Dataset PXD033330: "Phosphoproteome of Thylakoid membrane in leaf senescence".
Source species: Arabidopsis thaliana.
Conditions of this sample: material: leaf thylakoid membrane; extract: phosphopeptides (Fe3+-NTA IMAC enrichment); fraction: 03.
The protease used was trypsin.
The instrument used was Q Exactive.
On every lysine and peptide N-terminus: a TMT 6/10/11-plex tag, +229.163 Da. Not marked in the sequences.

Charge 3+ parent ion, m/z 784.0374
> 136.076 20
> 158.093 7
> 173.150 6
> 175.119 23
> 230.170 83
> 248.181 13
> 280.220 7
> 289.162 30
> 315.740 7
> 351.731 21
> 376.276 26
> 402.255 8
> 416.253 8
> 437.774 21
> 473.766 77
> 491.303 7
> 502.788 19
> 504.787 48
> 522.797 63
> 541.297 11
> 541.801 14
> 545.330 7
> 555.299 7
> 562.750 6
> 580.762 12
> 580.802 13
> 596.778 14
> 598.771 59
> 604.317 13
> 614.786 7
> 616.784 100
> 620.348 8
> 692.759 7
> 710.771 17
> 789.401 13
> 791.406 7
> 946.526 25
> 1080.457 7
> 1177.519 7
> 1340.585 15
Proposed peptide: KDEDYPTGEM[Oxidation]EYENR - fairly high, 90%
Elemental formula: C94[13C]8H154N22[15N]2O37S | Monoisotopic mass: 2349.0837 Da | Precursor error: +2.9 ppm | Explained intensity: 38% | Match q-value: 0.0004 | Species: Arabidopsis thaliana | Order not fixed by the main ion series: K1-D2, P6-E13
Marked peaks:
136.08  immonium Y
158.09  y1-NH3
175.12  y1
230.17  intact tag
289.16  y2
351.73  b2++
416.25  b3++
473.77  b4++
555.30  b5++
946.53  b4
1080.46  y9-CH4SO
1177.52  y10-CH4SO
1340.59  y11-CH4SO